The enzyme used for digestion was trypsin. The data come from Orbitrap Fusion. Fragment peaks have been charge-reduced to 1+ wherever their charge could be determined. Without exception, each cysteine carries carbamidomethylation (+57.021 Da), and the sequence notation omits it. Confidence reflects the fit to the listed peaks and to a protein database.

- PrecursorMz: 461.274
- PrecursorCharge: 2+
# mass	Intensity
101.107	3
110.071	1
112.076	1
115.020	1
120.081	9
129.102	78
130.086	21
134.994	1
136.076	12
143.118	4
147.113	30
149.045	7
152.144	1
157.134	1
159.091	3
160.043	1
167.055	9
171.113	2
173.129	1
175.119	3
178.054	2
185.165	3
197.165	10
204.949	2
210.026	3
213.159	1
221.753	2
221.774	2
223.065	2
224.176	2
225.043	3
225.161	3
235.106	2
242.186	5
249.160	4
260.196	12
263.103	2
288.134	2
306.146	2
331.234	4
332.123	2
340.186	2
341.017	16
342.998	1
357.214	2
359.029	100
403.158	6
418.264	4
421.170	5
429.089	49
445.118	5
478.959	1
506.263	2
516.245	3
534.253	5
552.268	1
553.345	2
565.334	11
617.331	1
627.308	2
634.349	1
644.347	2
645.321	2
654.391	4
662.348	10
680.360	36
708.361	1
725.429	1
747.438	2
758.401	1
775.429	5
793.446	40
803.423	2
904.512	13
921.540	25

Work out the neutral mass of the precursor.
The calculation (m/z − 1.00728) × 2 returns 920.533 Da.

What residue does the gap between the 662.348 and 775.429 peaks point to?
Difference 113.081, in line with leucine or isoleucine (L/I) (residue mass 113.084).

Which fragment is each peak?
147.113 [y1 +K]; 260.196 [y2 +L]; 331.234 [y3 +A]; 418.264 [y4 +S]; 565.334 [y5 +F]; 680.360 [y6 +D]; 793.446 [y7 +L]; 242.186 [b2 +KL]; 357.214 [b3 +D]; 662.348 [b6 +FSA]; 775.429 [b7 +L]; 129.102 [y1-H2O]; 130.086 [y1-NH3]; 224.176 [b2-H2O]; 225.161 [b2-NH3]; 340.186 [b3-NH3]; 645.321 [b6-NH3]; 758.401 [b7-NH3]; 101.107 [a1]; 747.438 [a7]; 921.540 [parent]; 288.134 [int FSA-H2O]; 306.146 [int FSA]; 421.170 [int DFSA]; 120.081 [immonium F]

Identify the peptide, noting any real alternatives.
#1 KLDFSALK: very high

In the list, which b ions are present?
b2, b3, b6 and b7.

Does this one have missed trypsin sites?
The number of missed sites is 1: after K1.

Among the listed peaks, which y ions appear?
y1, y2, y3, y4, y5, y6 and y7.

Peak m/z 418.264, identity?
You are looking at y4 at m/z 418.264, which corresponds to the last 4 residues (SALK), charge 1+.